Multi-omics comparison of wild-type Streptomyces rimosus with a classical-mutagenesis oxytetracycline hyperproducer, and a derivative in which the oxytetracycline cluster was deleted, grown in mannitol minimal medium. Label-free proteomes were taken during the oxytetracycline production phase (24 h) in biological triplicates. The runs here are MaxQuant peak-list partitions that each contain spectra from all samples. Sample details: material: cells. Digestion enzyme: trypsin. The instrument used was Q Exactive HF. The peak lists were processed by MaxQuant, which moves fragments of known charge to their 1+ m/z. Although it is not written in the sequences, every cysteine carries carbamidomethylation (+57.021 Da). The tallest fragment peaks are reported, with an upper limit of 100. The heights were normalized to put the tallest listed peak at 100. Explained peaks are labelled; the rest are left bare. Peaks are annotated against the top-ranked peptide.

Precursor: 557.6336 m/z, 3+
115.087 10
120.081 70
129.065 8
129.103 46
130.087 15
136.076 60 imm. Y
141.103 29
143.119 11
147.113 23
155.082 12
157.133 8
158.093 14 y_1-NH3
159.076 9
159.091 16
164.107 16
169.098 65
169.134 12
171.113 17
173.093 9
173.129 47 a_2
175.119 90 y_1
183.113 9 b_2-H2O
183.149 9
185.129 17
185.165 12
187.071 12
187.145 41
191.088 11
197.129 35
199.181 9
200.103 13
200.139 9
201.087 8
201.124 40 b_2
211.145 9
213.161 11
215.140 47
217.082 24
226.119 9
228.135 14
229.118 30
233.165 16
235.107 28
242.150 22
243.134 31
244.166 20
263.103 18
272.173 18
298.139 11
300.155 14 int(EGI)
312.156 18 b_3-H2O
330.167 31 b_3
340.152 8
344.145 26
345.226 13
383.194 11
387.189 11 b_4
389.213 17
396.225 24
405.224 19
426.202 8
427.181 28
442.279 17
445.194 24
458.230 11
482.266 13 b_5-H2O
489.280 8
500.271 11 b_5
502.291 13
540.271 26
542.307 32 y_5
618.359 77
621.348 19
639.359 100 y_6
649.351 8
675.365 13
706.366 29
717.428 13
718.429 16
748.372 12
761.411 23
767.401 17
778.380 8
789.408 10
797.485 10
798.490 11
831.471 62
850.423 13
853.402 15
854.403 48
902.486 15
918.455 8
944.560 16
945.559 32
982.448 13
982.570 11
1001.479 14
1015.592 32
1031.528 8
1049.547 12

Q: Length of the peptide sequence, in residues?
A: Residues: 15.

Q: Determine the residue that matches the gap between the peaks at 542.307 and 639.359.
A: The gap equals 97.052 and corresponds to proline (P), which has a residue mass of 97.053.

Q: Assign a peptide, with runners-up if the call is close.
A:
1. TVEGILYQQPPAAQR (very strong, 99%)